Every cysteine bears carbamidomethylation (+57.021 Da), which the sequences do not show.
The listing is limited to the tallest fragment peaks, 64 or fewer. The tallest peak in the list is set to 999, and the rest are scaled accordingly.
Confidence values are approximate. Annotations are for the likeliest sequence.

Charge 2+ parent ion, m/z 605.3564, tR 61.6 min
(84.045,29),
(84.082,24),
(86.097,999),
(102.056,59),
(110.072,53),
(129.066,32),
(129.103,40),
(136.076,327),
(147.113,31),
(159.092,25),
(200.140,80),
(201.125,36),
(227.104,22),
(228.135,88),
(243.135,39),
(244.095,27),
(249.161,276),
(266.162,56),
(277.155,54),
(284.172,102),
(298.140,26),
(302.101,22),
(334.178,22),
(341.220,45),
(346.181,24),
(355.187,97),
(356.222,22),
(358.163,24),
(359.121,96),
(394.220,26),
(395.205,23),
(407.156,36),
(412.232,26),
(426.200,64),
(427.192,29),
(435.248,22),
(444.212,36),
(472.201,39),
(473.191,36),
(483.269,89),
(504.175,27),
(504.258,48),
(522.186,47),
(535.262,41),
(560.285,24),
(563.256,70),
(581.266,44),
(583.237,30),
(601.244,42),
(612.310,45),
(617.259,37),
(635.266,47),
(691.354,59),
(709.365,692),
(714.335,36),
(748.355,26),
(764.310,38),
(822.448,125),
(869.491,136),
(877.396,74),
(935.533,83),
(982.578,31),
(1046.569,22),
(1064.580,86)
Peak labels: immonium L/I (86.097); y7 (869.491); b2 (228.135); a2 (200.140); immonium E (102.056); immonium H (110.072); b3 (341.220); y1-H2O (129.103); y8 (982.578); y1 (147.113); immonium E-H2O (84.045); y4 (560.285); immonium K-NH3 (84.082); b9-NH3 (1046.569); y7²⁺ (435.248)
Proposed sequence: NLLPVLHFEK
Estimated probability: 90%
Modifications: none
Monoisotopic mass: 1208.6917 Da
Matched intensity: 33%
Cleavages seen: 4 of 9
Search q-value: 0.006
Protein's organism: Homo sapiens
Neutral mass: 1208.698 Da
Residues the ladder does not order: N1-L2, P4-L6, H7-E9
Apparently also in the isolation window: IYGADDIELLPEAQHK (3+, m/z 604.65): b2 (277.155); y2 (284.172); b3 (334.178); y3 (412.232); y4 (483.269); y5 (612.310); b6 (635.266); y6 (709.365); b7 (748.355); y7 (822.448); b8 (877.396); y8 (935.533); y9 (1064.580)

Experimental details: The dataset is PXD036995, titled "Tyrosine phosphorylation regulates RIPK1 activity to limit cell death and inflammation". The sample analysed here came from Homo sapiens. The study asks how tyrosine phosphorylation of RIPK1 regulates TNF-induced cell death and inflammation. For the proteomics part, Flag-tagged human RIPK1 was overexpressed in HEK293T cells and immunoprecipitated to identify associated proteins, including candidate kinases, by LC-MS/MS of excised gel bands. The sample: strain: HEK293T; material: cells; genotype: overexpression of Flag-tagged human RIPK1; treatment: anti-Flag pull-down of Flag-RIPK1; extract: anti-Flag immunoprecipitate, in-gel tryptic digest. The proteins underwent trypsin digestion. MS2 spectra: HCD, acquired on Orbitrap Fusion.